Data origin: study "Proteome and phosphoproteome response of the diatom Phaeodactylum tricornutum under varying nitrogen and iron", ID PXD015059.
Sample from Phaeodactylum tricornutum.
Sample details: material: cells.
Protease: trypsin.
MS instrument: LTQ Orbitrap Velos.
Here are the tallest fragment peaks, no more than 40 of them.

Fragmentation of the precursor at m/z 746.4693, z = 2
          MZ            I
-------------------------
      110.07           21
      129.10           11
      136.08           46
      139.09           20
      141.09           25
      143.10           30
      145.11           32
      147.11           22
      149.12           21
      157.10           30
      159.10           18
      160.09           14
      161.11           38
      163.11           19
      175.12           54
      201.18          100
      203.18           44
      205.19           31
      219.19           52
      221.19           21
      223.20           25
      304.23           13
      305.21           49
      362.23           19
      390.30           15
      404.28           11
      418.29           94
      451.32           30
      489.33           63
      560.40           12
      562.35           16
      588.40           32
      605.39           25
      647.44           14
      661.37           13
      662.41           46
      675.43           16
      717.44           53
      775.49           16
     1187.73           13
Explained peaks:
* 418.29 = b1+
* 489.33 = b2+
* 717.44 = b4+
* 305.21 = whole tag
* 662.41 = y4+
* 588.40 = b3+
* 451.32 = y1+
* 605.39 = y3+
* 775.49 = y5+
* 390.30 = a1+
* 560.40 = a3+
Match: [+304.2054]-LAVEIGPGK[+304.2054] 0.99
Modifications: an iTRAQ 8-plex tag on the N-terminus and an iTRAQ 8-plex tag on K9
Formula: C54[13C]14H118N16[15N]2O18
Share of listed intensity explained: 35%
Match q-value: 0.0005
Organism: Phaeodactylum tricornutum
Order not fixed by the main ion series: P7-G8